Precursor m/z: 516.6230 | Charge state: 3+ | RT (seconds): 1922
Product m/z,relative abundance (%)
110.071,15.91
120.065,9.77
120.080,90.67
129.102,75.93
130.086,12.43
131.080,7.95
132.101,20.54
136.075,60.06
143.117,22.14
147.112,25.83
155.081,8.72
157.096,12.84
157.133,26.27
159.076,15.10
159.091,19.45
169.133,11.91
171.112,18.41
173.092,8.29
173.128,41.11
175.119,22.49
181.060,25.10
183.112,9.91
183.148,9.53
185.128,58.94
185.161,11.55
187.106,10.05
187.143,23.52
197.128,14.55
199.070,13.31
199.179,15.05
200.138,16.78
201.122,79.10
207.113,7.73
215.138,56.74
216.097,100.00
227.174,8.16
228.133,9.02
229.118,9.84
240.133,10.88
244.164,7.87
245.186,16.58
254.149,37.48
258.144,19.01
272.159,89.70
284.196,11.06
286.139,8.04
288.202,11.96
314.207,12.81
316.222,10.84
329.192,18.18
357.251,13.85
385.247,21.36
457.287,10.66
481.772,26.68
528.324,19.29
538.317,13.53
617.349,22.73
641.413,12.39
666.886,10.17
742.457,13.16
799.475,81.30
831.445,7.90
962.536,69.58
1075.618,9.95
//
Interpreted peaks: {"y1": 175.119, "y3": 329.192, "y4": 457.287, "y5": 528.324, "y6": 641.413, "y7": 742.457, "y8": 799.475, "y9": 962.536, "y9^2": 481.772, "y10": 1075.618, "y10^2": 538.317, "y12^2": 617.349, "y13^2": 666.886, "b2": 216.097, "b2-NH3": 199.070, "internal VGT-H2O": 240.133, "internal GTL-H2O": 254.149, "internal VGT": 258.144, "internal GTL": 272.159, "imm. Y": 136.075}
First choice: SQVGTLYGTLAKGPR
Confidence: 0.99
Molecular formula: C68H114N20O21
Calculated monoisotopic mass: 1546.8467 Da
Explained intensity: 41%
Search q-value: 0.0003
Precursor neutral mass: 1546.847 Da
Order taken from the database: S1-Q2, G4-T5, G13-P14

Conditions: Sample conditions: organism: human gut metagenome; material: feces (ex vivo cultured gut microbiota). Proteolysis: trypsin. Recorded with HCD fragmentation (instrument: Orbitrap Exploris 480).